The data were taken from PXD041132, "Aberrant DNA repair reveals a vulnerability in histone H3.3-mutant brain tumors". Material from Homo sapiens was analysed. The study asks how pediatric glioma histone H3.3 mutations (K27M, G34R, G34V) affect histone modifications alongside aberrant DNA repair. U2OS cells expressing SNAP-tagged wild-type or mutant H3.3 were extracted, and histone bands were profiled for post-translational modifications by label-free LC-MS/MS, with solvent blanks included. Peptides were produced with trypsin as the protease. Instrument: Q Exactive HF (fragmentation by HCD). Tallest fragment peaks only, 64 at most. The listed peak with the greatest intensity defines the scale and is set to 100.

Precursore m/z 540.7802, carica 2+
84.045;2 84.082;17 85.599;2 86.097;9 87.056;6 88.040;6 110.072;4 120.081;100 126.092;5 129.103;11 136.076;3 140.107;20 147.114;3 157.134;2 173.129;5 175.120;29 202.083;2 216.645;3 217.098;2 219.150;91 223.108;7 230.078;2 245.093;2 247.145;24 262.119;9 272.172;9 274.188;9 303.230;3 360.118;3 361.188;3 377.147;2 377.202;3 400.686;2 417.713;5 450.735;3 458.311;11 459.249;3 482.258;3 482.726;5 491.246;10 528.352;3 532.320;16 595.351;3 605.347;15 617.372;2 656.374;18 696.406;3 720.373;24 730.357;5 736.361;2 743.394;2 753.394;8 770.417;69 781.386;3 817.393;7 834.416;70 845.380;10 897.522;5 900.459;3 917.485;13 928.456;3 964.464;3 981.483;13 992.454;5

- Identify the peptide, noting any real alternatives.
  VFNDM(+15.99)K(+56.03)VR (highly likely)

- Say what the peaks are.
  m/z 175.120: y1
m/z 274.188: y2
m/z 458.311: y3
m/z 605.347: y4
m/z 720.373: y5
m/z 834.416: y6
m/z 417.713: y6++
m/z 981.483: y7
m/z 491.246: y7++
m/z 247.145: b2
m/z 361.188: b3
m/z 656.374: y5-CH4SO
m/z 770.417: y6-CH4SO
m/z 817.393: y6-NH3
m/z 917.485: y7-CH4SO
m/z 964.464: y7-NH3
m/z 459.249: y7-CH4SO++
m/z 219.150: a2
m/z 202.083: int ND-CO
m/z 230.078: int ND
m/z 262.119: int FN
m/z 377.147: int FND
m/z 87.056: immonium N
m/z 88.040: immonium D
m/z 120.081: immonium F

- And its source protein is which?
  Cofilin-1 (CFL1, P23528), residues 14 to 21; it is shared, with other genes numbering 1.

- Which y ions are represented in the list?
  y1, y2, y3, y4, y5, y6 and y7.

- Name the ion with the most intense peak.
  m/z 120.081, ion immonium F, the immonium ion of phenylalanine.

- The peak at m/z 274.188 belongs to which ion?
  m/z 274.188 represents y2, namely the last 2 residues (VR), charge 1+.